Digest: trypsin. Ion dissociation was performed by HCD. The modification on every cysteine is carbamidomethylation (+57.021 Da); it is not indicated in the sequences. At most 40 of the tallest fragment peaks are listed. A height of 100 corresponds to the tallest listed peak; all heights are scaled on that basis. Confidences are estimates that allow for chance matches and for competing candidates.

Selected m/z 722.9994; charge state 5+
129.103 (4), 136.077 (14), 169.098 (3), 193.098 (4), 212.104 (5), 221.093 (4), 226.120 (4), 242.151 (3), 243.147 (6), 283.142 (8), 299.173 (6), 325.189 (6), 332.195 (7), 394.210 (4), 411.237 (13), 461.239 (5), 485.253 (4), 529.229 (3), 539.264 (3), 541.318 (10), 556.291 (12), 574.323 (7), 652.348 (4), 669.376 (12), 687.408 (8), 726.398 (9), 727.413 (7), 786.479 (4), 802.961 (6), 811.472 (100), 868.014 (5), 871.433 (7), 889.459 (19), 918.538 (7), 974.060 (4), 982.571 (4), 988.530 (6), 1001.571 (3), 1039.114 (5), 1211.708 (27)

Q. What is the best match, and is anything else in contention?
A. {"LGQWAIGYVSSDGSILQTIPANKPLSQVLLEGQK": "99%"}

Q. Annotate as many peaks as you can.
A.
| m/z | ion |
|---|---|
| 129.103 | y1-H2O |
| 136.077 | imm Y |
| 169.098 | PA internal |
| 193.098 | GY-CO internal |
| 221.093 | GY internal |
| 242.151 | LQ internal |
| 243.147 | NK internal |
| 283.142 | PAN internal |
| 299.173 | b3 |
| 332.195 | y3 |
| 411.237 | PANK internal |
| 461.239 | y4 |
| 485.253 | b4 |
| 539.264 | b5-NH3 |
| 541.318 | y15^3+ |
| 556.291 | b5 |
| 574.323 | y5 |
| 652.348 | b6-NH3 |
| 669.376 | b6 |
| 687.408 | y6 |
| 726.398 | b7 |
| 786.479 | y7 |
| 802.961 | y15-NH3^2+ |
| 811.472 | y15^2+ |
| 868.014 | y16^2+ |
| 889.459 | b8 |
| 918.538 | y17^2+ |
| 974.060 | y18-NH3^2+ |
| 982.571 | y18^2+ |
| 988.530 | b9 |
| 1001.571 | y9 |
| 1039.114 | y19^2+ |
| 1211.708 | y11 |

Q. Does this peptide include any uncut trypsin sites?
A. No.

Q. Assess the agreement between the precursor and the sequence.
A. Calculated m/z 722.9954 implies an error of +5.5 ppm.

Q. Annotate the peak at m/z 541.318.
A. At m/z 541.318: y15^3+, corresponding to the last 15 residues (PANKPLSQVLLEGQK), charge 3+.

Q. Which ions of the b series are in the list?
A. b3, b4, b5, b6, b7, b8 and b9.